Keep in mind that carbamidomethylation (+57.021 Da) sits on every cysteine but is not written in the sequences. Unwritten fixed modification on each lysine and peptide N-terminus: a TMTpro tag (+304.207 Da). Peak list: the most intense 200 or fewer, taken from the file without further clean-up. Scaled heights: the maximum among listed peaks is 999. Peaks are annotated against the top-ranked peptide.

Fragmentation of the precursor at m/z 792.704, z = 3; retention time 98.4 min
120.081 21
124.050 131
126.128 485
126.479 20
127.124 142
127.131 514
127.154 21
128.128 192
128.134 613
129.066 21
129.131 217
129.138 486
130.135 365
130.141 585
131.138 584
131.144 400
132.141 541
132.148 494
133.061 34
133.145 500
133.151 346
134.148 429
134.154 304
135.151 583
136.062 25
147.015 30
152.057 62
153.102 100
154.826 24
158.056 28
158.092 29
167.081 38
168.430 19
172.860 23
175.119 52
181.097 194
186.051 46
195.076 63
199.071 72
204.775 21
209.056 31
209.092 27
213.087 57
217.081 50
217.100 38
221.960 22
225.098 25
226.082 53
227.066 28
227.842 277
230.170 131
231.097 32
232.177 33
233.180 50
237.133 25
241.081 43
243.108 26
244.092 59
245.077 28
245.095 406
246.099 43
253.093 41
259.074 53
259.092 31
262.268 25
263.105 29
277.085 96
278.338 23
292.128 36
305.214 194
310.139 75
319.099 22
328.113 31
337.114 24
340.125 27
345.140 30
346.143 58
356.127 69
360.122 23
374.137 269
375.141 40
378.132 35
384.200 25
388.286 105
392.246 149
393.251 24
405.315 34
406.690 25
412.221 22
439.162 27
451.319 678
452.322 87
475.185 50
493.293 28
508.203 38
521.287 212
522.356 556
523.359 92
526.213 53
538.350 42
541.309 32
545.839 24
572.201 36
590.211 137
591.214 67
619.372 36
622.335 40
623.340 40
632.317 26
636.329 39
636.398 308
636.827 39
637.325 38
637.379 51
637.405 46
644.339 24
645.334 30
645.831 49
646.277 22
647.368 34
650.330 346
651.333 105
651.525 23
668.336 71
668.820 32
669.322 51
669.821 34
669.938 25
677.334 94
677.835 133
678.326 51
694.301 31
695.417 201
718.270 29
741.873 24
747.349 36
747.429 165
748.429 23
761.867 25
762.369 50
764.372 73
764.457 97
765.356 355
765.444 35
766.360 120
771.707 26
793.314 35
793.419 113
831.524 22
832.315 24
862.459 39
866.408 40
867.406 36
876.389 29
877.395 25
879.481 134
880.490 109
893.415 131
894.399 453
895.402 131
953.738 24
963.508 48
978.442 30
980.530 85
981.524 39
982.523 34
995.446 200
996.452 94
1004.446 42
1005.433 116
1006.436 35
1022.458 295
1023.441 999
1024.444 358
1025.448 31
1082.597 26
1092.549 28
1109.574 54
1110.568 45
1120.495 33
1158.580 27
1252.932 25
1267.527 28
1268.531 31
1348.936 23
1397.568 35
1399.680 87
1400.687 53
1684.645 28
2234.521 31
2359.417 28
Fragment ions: 451.319 y1 +K | 522.356 y2 +A | 636.398 y3 +N | 764.457 y4 +Q | 879.481 y5 +D | 980.530 y6 +T | 1109.574 y7 +E | 677.334 y9^2+ +PM[Oxidation] | 392.246 b1 +S | 521.287 b2 +E | 650.330 b3 +E | 765.356 b4 +N[Deamidated] | 894.399 b5 +E | 1023.441 b6 +E | 1120.495 b7 +P | 1267.527 b8 +M[Oxidation] | 619.372 y3-NH3 | 747.429 y4-NH3 | 862.459 y5-NH3 | 963.508 y6-NH3 | 1092.549 y7-NH3 | 645.334 y9-CH4SO^2+ | 668.820 y9-NH3^2+ | 632.317 b3-H2O | 747.349 b4-H2O | 876.389 b5-H2O | 1005.433 b6-H2O | 493.293 a2 | 622.335 a3 | 866.408 a5 | 995.446 a6 | 199.071 internal TD-H2O | 213.087 internal ET-H2O | 217.081 internal TD | 217.100 internal PM[Oxidation]-CO | 227.066 internal EN[Deamidated]-H2O | 231.097 internal ET | 241.081 internal EE-H2O | 243.108 internal QN | 244.092 internal DQ | 245.077 internal EN[Deamidated] | 245.095 internal PM[Oxidation] | 259.074 internal M[Oxidation]E-H2O | 259.092 internal EE | 277.085 internal M[Oxidation]E | 345.140 internal TDQ | 356.127 internal EPM[Oxidation]-H2O | 360.122 internal M[Oxidation]ET-H2O | 374.137 internal EPM[Oxidation] | 378.132 internal M[Oxidation]ET | 475.185 internal PM[Oxidation]ET | 590.211 internal PM[Oxidation]ETD | 718.270 internal PM[Oxidation]ETDQ | 305.214 intact tag | 126.128 reporter | 127.124 reporter | 127.131 reporter | 128.128 reporter | 128.134 reporter | 129.131 reporter | 129.138 reporter | 130.135 reporter | 130.141 reporter | 131.138 reporter | 131.144 reporter | 132.141 reporter | 132.148 reporter | 133.145 reporter | 133.151 reporter | 134.148 reporter | 134.154 reporter | 135.151 reporter | 246.099 internal PM[Oxidation] isotope | 375.141 internal EPM[Oxidation] isotope | 393.251 b1 isotope | 452.322 y1 isotope | 523.359 y2 isotope | 591.214 internal PM[Oxidation]ETD isotope | 651.333 b3 isotope | 669.322 y9-NH3^2+ isotope | 669.821 y9-NH3^2+ 2nd isotope | 677.835 y9^2+ isotope | 748.429 y4-NH3 isotope | 766.360 b4 isotope | 867.406 a5 isotope | 877.395 b5-H2O isotope | 880.490 y5 isotope | 895.402 b5 isotope | 996.452 a6 isotope | 1006.436 b6-H2O isotope | 1024.444 b6 isotope | 1025.448 b6 2nd isotope | 1110.568 y7 isotope | 1268.531 b8 isotope
Proposed sequence: SEEN[Deamidated]EEPM[Oxidation]ETDQNAK - 0.98
Modifications: deamidation on N4 and oxidation on M8
Theoretical neutral mass: 2375.0932 Da
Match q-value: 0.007
Measured neutral mass: 2375.090 Da
Order not shown by the fragments: none

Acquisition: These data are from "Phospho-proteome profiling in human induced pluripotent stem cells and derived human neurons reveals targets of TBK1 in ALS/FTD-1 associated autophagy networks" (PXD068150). The material is from Homo sapiens. The study identifies TBK1 phosphorylation targets linked to ALS/FTD by comparing isogenic induced pluripotent stem cell lines with different TBK1 genotypes, both as proliferating stem cells and as induced excitatory neurons. Samples were multiplexed with TMTpro 18-plex labels and analysed by phosphoproteomics normalised to protein abundance. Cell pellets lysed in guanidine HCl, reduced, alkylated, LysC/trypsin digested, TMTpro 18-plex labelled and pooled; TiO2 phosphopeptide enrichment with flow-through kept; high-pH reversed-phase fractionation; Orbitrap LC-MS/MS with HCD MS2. Sample conditions: method: TMTpro 18-plex, Orbitrap HCD MS2. The digestion used trypsin. Ions fragmented via HCD.